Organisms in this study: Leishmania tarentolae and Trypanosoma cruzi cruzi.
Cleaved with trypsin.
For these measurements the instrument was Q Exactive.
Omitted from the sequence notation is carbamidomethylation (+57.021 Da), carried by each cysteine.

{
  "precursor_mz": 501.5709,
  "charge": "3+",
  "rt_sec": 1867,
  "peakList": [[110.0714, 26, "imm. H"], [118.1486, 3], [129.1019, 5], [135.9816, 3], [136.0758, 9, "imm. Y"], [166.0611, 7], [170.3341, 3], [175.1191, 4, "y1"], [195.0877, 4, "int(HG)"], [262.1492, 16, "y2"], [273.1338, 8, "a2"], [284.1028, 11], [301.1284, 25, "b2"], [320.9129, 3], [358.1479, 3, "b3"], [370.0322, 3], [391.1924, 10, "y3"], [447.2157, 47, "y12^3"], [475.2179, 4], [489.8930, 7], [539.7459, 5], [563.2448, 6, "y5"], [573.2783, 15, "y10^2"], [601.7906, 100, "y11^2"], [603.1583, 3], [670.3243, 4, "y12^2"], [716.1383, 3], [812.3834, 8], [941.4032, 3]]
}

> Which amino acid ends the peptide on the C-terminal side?
Arginine (R)

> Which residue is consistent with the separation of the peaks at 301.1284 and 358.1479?
The separation is 57.0195, consistent with glycine (G) at residue mass 57.0215.

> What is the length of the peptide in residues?
It has 13 residues.

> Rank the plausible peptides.
#1 YHGPERTVGDESR 99%